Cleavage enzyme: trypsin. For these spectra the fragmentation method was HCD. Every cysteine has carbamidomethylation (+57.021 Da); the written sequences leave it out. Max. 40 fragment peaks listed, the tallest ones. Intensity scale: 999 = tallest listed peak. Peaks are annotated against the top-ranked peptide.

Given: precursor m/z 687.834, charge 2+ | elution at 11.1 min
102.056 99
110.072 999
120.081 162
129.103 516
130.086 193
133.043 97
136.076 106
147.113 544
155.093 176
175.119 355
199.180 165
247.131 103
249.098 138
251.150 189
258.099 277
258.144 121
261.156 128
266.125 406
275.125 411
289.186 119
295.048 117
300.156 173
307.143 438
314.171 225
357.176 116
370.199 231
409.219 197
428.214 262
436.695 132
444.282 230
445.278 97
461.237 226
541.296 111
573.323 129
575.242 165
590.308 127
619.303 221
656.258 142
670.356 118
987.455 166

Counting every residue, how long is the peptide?
It has 11 residues.

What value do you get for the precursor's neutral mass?
(m/z − 1.00728) × 2 = 1373.653 Da.

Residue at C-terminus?
K, that is, lysine.

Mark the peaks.
102.056: Imm-E
110.072: Imm-H
129.103: y1-H2O
130.086: y1-NH3
147.113: y1
247.131: a2
258.144: y2-H2O
275.125: b2
357.176: int. LNE
370.199: b3-H2O
436.695: b7^2
619.303: y10^2
987.455: y8

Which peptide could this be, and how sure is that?
HHLHEMSLNEK (confidence 99%)